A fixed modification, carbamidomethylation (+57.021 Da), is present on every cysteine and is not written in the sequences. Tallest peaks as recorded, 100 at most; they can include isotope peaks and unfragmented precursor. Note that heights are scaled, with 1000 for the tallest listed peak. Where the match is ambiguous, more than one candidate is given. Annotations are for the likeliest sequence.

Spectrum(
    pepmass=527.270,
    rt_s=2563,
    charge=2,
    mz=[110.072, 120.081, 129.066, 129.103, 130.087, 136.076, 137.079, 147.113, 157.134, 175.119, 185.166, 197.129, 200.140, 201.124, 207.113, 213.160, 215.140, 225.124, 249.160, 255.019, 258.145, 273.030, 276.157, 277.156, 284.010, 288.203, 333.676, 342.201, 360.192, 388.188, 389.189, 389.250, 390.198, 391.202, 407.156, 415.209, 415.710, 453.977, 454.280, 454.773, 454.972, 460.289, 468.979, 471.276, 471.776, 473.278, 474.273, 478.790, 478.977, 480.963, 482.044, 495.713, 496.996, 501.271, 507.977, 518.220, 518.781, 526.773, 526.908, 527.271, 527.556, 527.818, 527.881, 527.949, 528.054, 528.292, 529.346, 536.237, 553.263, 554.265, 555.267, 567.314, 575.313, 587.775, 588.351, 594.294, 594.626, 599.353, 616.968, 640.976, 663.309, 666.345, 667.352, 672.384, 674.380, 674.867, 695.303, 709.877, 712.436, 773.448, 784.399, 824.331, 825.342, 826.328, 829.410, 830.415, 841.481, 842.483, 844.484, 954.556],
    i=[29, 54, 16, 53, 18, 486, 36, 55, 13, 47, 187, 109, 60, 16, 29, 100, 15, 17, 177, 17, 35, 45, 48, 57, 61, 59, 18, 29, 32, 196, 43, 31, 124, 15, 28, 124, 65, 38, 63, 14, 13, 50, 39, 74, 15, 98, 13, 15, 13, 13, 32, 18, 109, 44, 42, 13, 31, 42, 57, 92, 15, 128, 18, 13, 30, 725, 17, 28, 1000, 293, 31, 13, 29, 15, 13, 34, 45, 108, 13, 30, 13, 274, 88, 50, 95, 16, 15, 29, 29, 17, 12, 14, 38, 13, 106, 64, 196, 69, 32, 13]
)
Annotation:
147.113	y1 +K
276.157	y2 +E
390.198	y3 +N
553.263	y4 +Y
666.345	y5 +I
333.676	y5^2+
829.410	y6 +Y
415.209	y6^2+
225.124	b2 +[Gln->pyro-Glu]-QI
388.188	b3 +Y
501.271	b4 +I
129.103	y1-18
130.087	y1-17
258.145	y2-18
536.237	y4-17
207.113	b2-18
197.129	a2
360.192	a3
473.278	a4
249.160	int. IY-28
277.156	int. IY
407.156	int. YNE
554.265	int. YIYN
136.076	Imm-Y
137.079	Imm-Y isotope
389.189	b3 isotope
391.202	y3 isotope
415.710	y6^2+ isotope
555.267	int. YIYN isotope
667.352	y5 isotope
830.415	y6 isotope
Possible identities:
- [Gln->pyro-Glu]-QIYIYNEK (prob. 99%)
PTMs: cyclisation to pyroglutamate on the N-terminus
Bonds covered: 6 of 7

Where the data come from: Species: Homo sapiens. For digestion, trypsin was used. Frag. method: HCD.